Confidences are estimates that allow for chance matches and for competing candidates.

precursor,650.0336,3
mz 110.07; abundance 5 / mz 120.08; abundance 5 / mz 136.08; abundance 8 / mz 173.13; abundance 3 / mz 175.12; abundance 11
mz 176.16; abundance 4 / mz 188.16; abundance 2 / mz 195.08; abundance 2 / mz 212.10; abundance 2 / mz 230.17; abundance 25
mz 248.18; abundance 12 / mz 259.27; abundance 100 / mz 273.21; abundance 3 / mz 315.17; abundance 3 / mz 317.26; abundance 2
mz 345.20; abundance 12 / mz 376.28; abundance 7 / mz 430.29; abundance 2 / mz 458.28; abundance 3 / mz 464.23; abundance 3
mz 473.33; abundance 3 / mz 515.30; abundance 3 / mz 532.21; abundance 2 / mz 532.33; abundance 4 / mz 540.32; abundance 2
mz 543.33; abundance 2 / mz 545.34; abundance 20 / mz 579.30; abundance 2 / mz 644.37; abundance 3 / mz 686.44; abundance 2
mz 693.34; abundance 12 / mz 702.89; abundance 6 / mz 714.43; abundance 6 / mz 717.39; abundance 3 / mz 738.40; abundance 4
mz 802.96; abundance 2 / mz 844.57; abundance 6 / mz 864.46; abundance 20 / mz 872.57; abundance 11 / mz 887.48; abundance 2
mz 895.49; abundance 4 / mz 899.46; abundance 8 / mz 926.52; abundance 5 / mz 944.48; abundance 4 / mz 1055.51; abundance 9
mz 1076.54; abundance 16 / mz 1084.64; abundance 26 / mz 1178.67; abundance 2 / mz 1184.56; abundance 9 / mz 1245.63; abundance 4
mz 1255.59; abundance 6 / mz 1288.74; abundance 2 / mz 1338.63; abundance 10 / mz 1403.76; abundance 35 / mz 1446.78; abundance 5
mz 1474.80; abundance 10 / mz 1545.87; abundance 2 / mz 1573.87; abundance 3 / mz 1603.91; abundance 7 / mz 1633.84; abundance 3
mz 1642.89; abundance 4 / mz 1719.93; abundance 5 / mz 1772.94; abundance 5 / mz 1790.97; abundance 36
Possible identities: {"(+229.16)-DLGK(+229.16)PDFGDAVSIR": "99%"}
PTMs: a TMT 6/10/11-plex tag on the N-terminus and a TMT 6/10/11-plex tag on K4 | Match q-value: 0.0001 | Protein: Putative hydro-lyase YcsI (ycsI, P42966) | Location: 197-210 | Species: Bacillus subtilis | Order taken from the database: P5-D6, S12-I13
Interpreted peaks:
ion	m/z
imm. F	120.08
y1	175.12
cleaved tag	230.17
b1	345.20
a2	430.29
b2	458.28
b3	515.30
PDFGD internal	532.21
y5	545.34
parent-NH3+++	644.37
y7	717.39
a4	844.57
y8	864.46
b4	872.57
y10	1076.54
b6	1084.64
b8	1288.74
b9	1403.76
b10	1474.80
a11	1545.87
b11	1573.87
y13	1603.91
b12-H2O	1642.89

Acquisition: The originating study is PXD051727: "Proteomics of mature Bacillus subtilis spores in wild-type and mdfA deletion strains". Biological source: Bacillus subtilis PY79. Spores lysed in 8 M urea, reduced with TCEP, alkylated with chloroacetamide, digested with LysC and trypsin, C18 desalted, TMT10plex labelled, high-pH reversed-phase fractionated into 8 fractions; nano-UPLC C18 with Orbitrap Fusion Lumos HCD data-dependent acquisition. The sample: strain: PY79; material: mature spores; extract: high pH reversed-phase peptide fraction; fraction: 4. Proteins were cut into peptides with trypsin.